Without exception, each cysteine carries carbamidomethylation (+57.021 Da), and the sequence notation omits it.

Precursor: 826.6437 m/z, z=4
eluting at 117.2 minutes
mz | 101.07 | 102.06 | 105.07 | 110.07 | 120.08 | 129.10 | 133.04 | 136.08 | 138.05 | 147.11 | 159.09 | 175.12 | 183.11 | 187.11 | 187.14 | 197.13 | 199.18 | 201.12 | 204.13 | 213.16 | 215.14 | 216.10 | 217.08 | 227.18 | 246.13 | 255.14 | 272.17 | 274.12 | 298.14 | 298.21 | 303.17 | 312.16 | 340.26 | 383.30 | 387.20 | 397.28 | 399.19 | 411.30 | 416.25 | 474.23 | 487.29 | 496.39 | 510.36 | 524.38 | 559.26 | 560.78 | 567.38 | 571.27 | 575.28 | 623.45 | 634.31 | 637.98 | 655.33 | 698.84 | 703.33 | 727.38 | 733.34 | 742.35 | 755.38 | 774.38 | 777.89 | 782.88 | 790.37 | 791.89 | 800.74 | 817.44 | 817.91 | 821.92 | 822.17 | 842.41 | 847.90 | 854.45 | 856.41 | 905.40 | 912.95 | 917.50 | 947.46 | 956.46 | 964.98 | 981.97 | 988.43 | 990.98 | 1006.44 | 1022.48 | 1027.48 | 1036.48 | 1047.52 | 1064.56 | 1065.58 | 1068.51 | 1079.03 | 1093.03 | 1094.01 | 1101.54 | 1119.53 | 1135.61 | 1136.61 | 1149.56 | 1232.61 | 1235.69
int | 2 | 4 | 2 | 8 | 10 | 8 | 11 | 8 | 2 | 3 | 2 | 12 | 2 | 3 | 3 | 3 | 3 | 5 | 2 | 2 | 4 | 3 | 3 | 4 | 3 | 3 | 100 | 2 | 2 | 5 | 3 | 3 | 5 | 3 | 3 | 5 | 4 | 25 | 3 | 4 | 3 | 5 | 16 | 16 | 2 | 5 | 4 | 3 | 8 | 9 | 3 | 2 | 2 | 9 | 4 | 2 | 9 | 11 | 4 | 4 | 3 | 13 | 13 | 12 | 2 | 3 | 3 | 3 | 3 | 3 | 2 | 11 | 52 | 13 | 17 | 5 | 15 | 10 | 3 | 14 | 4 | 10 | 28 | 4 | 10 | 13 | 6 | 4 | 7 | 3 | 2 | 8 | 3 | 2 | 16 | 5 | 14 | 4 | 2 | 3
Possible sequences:
  SSNRNPVVHEFESVELSCIITDSQTSDPR, high, 99%
Mods: only the fixed ones
Formula: C137H219N41O52S
Matched intensity: 67%
Backbone bonds with an ion: 22 of 28
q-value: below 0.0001
From protein: Junctional adhesion molecule C (Jam3, Q9D8B7)
Residues: 36-64
Taxon: Mus musculus
Order not fixed by the main ion series: S1-N5, P6-V7, H9-E10
Fragment matches:
272.17	y2
856.41	b15++
1006.44	y9
912.95	b16++
1119.53	y10
947.46	b17-H2O++
905.40	y8
1036.48	b18++
782.88	b14-H2O++
790.37	y7
175.12	y1
791.89	b14++
133.04	imm. C(cam)
742.35	b13++
854.45	b8
120.08	imm. F
1027.48	b18-H2O++
956.46	b17++
698.84	b12++
733.34	b13-H2O++
110.07	imm. H
575.28	y5
1093.03	b19++
201.12	internal LS
560.78	b10++
988.43	y9-H2O
755.38	b7
215.14	internal IT
1149.56	b20++
703.33	y6
474.23	y4
102.06	imm. E
227.18	internal II
634.31	b11++
246.13	internal CI-CO
217.08	internal ES
197.13	internal PV
187.14	internal IT-CO
571.27	b15+++
387.20	y3
216.10	internal SQ
255.14	y2-NH3
199.18	internal II-CO
187.11	internal SV
637.98	b17+++
183.11	internal LS-H2O
101.07	imm. Q
847.90	b15-NH3++
1232.61	y11
559.26	b5
274.12	internal CI

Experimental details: The sample is from Mus musculus. Sample conditions: genotype: wild type; material: forebrain; extract: integral membrane fraction (carbonate-extracted); time: adult. Peptides were generated by digestion with trypsin.